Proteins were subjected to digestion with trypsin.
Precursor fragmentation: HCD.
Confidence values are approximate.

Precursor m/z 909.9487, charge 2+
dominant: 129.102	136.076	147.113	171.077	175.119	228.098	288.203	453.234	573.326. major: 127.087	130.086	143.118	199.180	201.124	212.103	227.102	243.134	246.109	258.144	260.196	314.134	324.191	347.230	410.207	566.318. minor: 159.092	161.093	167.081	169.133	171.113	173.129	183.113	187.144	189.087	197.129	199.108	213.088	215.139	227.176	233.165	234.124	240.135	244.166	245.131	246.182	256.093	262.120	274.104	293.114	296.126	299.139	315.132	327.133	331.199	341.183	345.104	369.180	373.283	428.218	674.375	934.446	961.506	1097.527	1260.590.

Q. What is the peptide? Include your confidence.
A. STGISLYYEMTPESLK, probability 99%

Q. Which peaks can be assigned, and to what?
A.
- y1, 147.113
- y2, 260.196
- y3, 347.230
- y5, 573.326
- y6, 674.375
- y8, 934.446
- y9, 1097.527
- y10, 1260.590
- b2, 189.087
- b3, 246.109
- y1-H2O, 129.102
- y1-NH3, 130.086
- b2-H2O, 171.077
- b3-H2O, 228.098
- b4-H2O, 341.183
- b5-H2O, 428.218
- a2, 161.093
- int GIS-H2O, 240.135
- int GIS, 258.144
- int PES-H2O, 296.126
- int PES, 314.134
- imm(Y), 136.076